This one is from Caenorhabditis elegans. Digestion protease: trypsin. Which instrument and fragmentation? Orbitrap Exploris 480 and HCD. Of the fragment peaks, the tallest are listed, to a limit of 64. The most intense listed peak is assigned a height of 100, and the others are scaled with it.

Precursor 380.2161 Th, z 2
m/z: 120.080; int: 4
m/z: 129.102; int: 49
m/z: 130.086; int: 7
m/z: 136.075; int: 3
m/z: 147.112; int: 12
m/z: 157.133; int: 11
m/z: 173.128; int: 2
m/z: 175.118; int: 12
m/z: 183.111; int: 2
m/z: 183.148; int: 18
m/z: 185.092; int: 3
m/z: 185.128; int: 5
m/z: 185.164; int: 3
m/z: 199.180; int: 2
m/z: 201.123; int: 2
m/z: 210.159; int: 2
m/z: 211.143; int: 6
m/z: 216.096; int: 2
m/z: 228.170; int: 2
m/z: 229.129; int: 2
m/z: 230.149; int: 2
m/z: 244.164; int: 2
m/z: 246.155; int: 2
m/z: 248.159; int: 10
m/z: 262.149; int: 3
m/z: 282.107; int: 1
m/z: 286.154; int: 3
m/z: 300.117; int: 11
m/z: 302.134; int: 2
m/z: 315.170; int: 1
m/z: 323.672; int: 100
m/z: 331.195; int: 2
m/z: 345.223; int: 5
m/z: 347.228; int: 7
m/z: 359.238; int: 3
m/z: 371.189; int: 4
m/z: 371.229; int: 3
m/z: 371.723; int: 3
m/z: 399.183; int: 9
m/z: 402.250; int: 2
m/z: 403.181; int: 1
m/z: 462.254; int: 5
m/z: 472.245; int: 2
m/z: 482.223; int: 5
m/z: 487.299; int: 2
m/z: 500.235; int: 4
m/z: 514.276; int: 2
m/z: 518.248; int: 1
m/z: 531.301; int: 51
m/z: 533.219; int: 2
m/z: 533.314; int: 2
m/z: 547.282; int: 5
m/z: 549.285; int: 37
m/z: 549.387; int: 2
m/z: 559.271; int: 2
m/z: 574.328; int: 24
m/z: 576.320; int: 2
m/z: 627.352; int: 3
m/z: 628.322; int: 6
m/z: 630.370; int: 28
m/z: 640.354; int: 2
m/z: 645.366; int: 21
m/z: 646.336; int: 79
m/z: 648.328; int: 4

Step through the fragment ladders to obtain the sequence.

The precursor appears at m/z 380.2161 with charge 2+; its neutral mass is 758.418 Da.

Stepping through the y ions from the C-terminus, beginning from water plus a proton (19.018):
y1 147.112: +128.094 = K
y2 248.159: +101.047 = T
y3 347.228: +99.069 = V
y4 462.254: +115.026 = D
y5 549.285: +87.031 = S
y6 646.336: +97.051 = P
End of the y ladder to MH+: 113.09 = L/I

LPSDVTK matches; calculated mass 758.417 Da. These steps cannot tell L from I.

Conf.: near certain
Identified fragments:
323.67 y6++
646.34 y6
129.10 y1-H2O
549.29 y5
183.15 a2
147.11 y1
300.12 int(PSD)
248.16 y2
399.18 int(PSDV)
347.23 y3
130.09 y1-NH3
628.32 y6-H2O
211.14 b2
462.25 y4
500.24 int(PSDVT)
185.09 int(PS)
183.11 int(VT-H2O)
302.13 int(SDV)
230.15 y2-H2O
201.12 int(VT)
173.13 int(VT-CO)
403.18 int(SDVT)
282.11 int(PSD-H2O)